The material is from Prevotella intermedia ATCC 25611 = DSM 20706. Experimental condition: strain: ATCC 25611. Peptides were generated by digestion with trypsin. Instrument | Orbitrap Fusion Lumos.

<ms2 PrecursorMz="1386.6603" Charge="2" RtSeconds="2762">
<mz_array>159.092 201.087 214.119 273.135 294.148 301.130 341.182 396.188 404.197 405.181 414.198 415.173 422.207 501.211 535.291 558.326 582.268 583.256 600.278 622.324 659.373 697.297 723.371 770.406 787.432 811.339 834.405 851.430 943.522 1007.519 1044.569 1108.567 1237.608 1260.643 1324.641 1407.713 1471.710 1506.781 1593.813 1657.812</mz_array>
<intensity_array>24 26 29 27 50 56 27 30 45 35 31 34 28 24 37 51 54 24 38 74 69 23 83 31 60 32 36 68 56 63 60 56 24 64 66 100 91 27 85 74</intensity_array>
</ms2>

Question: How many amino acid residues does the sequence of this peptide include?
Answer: 25 residues long.

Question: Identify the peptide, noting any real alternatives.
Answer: EAVNWNNSTVSVFSETGVQTSLQM(ox)K
How sure: near certain

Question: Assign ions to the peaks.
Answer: y2 +M(ox)K at 294.148; y3 +Q at 422.207; y4 +L at 535.291; y5 +S at 622.324; y6 +T at 723.371; y7 +Q at 851.430; y9 +GV at 1007.519; y10 +T at 1108.567; y11 +E at 1237.608; y12 +S at 1324.641; y13 +F at 1471.710; y15 +SV at 1657.812; b2 +EA at 201.087; b4 +VN at 414.198; b5 +W at 600.278; y3-H2O at 404.197; y3-NH3 at 405.181; y5-CH4SO at 558.326; y6-CH4SO at 659.373; y7-CH4SO at 787.432; y7-NH3 at 834.405; y9-CH4SO at 943.522; y10-CH4SO at 1044.569; y12-CH4SO at 1260.643; y13-CH4SO at 1407.713; y14-CH4SO at 1506.781; y15-CH4SO at 1593.813; b4-H2O at 396.188; b5-H2O at 582.268; b5-NH3 at 583.256; b6-NH3 at 697.297; b7-NH3 at 811.339; int VN at 214.119; int NW-CO at 273.135; int NW at 301.130; int NWN at 415.173; imm(W) at 159.092

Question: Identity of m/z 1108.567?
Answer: Ion: y10. m/z: 1108.567. Corresponds to the last 10 residues (TGVQTSLQMK), charge 1+.